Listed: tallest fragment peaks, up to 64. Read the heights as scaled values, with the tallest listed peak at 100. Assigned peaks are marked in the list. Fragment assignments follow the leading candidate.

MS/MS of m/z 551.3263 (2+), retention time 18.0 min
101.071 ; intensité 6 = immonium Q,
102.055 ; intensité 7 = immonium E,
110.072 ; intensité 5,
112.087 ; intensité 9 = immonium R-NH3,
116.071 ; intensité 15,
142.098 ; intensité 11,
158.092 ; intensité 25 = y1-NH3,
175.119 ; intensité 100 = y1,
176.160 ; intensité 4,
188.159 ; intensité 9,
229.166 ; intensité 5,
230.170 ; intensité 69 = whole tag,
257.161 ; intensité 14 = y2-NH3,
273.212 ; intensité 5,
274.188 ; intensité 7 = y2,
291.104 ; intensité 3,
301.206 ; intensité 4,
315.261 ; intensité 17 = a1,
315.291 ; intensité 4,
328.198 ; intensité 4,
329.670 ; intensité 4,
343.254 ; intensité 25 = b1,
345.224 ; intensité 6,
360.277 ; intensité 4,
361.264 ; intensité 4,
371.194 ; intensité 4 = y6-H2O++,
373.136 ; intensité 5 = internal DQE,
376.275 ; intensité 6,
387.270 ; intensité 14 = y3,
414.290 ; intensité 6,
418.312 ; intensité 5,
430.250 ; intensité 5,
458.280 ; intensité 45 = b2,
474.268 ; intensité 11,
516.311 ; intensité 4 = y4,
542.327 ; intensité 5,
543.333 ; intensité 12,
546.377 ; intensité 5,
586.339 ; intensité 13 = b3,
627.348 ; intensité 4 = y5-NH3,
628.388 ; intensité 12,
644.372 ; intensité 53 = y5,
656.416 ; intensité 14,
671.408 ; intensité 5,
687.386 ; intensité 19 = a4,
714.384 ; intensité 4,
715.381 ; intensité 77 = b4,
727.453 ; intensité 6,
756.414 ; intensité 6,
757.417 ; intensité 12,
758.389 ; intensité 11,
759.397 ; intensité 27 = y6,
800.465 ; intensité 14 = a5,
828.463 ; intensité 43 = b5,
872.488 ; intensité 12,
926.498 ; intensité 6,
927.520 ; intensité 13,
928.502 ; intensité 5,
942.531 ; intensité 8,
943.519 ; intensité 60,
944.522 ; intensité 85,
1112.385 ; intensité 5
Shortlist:
1. (tmt)-LDQEIVR | almost certain
Modifications: a TMT 6/10/11-plex tag on the N-terminus
Calculated mass: 1100.6393 Da
Mass error: -1.1 ppm
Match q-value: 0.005
Measured neutral mass: 1100.638 Da
Order not shown by the fragments: none

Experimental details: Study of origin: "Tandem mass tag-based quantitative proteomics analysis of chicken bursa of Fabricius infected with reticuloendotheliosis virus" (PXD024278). Taxon: Gallus gallus. Recorded for this sample: strain: specific-pathogen-free chicken; material: bursa of Fabricius; fraction: 5. enzyme=trypsin. Note that the data were acquired on Q Exactive Plus with HCD fragmentation.